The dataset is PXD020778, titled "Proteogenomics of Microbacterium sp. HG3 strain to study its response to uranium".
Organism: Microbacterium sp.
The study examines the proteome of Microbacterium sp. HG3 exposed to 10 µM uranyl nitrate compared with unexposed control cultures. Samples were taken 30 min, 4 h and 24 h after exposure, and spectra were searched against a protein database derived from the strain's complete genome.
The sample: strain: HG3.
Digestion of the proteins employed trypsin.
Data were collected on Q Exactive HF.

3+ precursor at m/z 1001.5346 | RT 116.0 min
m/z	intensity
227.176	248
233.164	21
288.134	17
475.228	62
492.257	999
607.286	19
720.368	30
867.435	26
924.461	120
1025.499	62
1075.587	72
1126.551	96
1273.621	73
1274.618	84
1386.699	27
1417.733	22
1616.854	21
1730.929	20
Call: ILFGTQASTRPPTFVLFTTGFLDPGYR (fairly confident)
Mods: none
Monoisotopic mass: 3001.5702 Da
Matched intensity: 95%
Backbone bonds with an ion: 11 of 26
From protein: GTPase Der (der, A0A4Y4BCM1)
Observed mass: 3001.582 Da
Residues the ladder does not order: F3-R10, P11-V15, P24-R27
Fragment ions: 227.176 is b2; 475.228 is y4-NH3; 492.257 is y4; 607.286 is y5; 720.368 is y6; 867.435 is y7; 924.461 is y8; 1025.499 is y9; 1075.587 is b10; 1126.551 is y10; 1273.621 is y11; 1274.618 is y11 M+1; 1386.699 is y12